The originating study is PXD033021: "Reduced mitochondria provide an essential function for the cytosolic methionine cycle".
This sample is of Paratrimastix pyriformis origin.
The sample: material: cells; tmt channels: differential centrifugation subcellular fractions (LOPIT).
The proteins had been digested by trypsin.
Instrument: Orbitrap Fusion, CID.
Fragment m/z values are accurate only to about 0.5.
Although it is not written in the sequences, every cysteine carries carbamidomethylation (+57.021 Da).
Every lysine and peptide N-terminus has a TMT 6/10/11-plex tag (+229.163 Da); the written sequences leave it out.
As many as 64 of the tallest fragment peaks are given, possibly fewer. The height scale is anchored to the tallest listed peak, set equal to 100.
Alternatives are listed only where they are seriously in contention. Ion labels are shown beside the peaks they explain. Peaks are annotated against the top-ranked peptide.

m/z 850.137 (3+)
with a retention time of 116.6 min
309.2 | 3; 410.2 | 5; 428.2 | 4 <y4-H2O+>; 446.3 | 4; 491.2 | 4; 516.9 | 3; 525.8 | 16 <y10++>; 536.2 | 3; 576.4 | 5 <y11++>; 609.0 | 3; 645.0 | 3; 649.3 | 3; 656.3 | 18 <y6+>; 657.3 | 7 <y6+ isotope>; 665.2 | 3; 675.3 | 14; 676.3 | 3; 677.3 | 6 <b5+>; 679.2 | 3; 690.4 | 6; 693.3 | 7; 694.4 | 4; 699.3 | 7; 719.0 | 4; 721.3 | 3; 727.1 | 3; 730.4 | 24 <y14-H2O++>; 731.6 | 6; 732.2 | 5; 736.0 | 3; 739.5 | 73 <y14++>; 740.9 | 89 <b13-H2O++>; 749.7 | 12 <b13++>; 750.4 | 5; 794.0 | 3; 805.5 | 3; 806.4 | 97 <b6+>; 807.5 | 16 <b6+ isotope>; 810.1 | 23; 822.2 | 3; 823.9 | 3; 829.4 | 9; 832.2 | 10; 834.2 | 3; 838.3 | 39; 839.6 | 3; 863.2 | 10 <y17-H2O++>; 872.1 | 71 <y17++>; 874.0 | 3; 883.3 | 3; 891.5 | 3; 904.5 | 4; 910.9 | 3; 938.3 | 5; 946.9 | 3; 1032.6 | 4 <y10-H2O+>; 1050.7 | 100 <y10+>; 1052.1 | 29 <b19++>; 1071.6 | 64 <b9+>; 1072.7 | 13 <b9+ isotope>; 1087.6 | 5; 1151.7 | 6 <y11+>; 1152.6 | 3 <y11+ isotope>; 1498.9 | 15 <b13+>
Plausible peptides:
- SFAAAEPPAPQTTPTPVPITVAR (90%)
Molecular formula: C113[13C]4H187N28[15N]O34
Calculated mass: 2547.3900 Da
Intensity explained: 75%
Cleavages seen: 7 of 22
Protein: Anaphase-promoting complex subunit 1 (PAPYR_4389, A0ABQ8UK94)
Neutral mass: 2547.389 Da
Stretches of unproven order: S1-A5, P7-A9, P10-T12, P14-V17, P18-I19, T20-R23